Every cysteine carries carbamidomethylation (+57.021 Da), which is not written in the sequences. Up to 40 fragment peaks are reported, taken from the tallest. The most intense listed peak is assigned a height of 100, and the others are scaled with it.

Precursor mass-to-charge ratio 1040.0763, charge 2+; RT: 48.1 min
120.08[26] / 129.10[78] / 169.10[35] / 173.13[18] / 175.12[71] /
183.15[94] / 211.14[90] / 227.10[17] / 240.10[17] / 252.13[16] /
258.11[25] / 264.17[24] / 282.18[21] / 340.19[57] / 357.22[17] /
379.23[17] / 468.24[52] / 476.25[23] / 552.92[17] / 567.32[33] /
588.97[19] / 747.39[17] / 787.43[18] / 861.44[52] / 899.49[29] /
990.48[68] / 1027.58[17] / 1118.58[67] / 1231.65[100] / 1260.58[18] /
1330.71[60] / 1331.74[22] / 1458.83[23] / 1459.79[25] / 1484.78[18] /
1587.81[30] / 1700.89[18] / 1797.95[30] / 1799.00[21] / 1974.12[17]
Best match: LPAPLEQVLKENSALTAER
Confidence: 0.99
Mods: none | Calculated monoisotopic mass: 2078.1372 Da | Explained intensity: 70% | Backbone bonds with an ion: 12 of 18 | Measured neutral mass: 2078.138 Da | Residues the ladder does not order: L1-P2, E6-Q7, S13-L15, T16-E18
Matched peaks:
175.12	y1
476.25	y4
747.39	y7
861.44	y8
990.48	y9
1118.58	y10
1231.65	y11
1330.71	y12
1587.81	y14
1700.89	y15
1797.95	y16
899.49	y16(2+)
211.14	b2
282.18	b3
379.23	b4
264.17	b3-18
183.15	a2
169.10	internal PA
240.10	internal EQ-18
258.11	internal EQ
340.19	internal PLE
468.24	internal PLEQ

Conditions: Sample conditions: run type: standard. Fragmented by HCD. The sample consists of synthetic peptides.